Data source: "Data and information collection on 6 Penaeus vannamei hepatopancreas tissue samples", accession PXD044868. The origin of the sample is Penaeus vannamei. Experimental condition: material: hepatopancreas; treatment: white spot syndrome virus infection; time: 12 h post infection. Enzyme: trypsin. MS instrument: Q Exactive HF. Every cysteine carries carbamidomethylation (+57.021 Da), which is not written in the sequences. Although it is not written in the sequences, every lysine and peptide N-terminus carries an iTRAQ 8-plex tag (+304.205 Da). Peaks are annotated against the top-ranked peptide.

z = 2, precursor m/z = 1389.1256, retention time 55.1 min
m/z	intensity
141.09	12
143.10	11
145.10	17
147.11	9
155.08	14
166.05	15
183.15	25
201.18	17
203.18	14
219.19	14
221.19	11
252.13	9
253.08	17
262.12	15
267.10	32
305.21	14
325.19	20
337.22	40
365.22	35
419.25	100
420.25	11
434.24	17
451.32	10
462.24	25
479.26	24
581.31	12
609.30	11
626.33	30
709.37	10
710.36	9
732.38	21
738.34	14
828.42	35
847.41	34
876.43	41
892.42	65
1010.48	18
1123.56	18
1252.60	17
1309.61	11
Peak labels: 166.05 is y1 +M[+15.9949] | 267.10 is y2 +T | 738.34 is y6 | 892.42 is y8 +PG | 419.25 is b1 +N | 732.38 is b4 +PTD | 847.41 is b5 +D | 1010.48 is b6 +Y | 1123.56 is b7 +L | 1252.60 is b8 +E | 1309.61 is b9 +G | 828.42 is y8-CH4SO | 252.13 is internal-PGP | 325.19 is internal-PIN | 365.22 is internal-PGPI | 479.26 is internal-PGPIN | 626.33 is internal-PGPINF
Suggested sequence: NPTDDYLEGMMNEAPGPINFTM[+15.9949] (98%)
Mods: oxidation on M22 | Chemical formula: C112[13C]7H181N28[15N]O41S3 | Calculated mass: 2776.2337 Da | Precursor error: +1.1 ppm | Explained intensity: 57% | Backbone bonds with an ion: 11 of 21 | Specificity: one end was not made by the enzyme | Stretches of unproven order: P2-D4, M10-A14, P15-G16, P17-F20